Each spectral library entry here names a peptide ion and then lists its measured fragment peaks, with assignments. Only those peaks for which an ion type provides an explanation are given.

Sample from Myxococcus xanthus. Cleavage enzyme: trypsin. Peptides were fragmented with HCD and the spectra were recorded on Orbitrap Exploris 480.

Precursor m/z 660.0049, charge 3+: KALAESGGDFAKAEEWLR
(329.18 0.249) = b7^2,
(466.25 0.243) = y7^2,
(474.28 0.229) = y3,
(575.31 0.344) = y9^2,
(603.32 0.345) = y4,
(654.33 0.381) = prec-NH3^3,
(732.37 0.425) = y5,
(733.36 0.476) = y13^2,
(797.88 0.442) = y14^2,
(803.40 1.000) = y6,
(829.41 0.393) = b9,
(889.94 0.647) = y16^2,
(925.46 0.641) = y17^2,
(931.49 0.446) = y7,
(976.47 0.241) = b10,
(1002.53 0.214) = y8,
(1047.51 0.354) = b11
ID confidence: very high, 99%

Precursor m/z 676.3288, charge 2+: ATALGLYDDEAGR
(268.17 0.022) = internal TAL-H2O,
(284.20 0.036) = internal LGL,
(286.18 0.016) = internal TAL,
(303.18 0.053) = y3,
(329.22 0.092) = a4,
(355.23 0.041) = internal ALGL,
(357.21 0.039) = b4,
(386.24 0.030) = a5,
(396.22 0.064) = b5-H2O,
(413.17 0.019) = y7^2,
(414.24 0.061) = b5,
(432.22 0.084) = y4,
(509.31 0.044) = b6-H2O,
(527.32 0.028) = b6,
(547.25 0.109) = y5,
(554.77 0.038) = y10^2,
(662.27 0.219) = y6,
(667.32 0.033) = prec-H2O^2,
(825.34 0.600) = y7,
(938.42 0.222) = y8,
(995.44 1.000) = y9,
(1108.53 0.178) = y10,
(1179.57 0.115) = y11
ID confidence: very high, 99%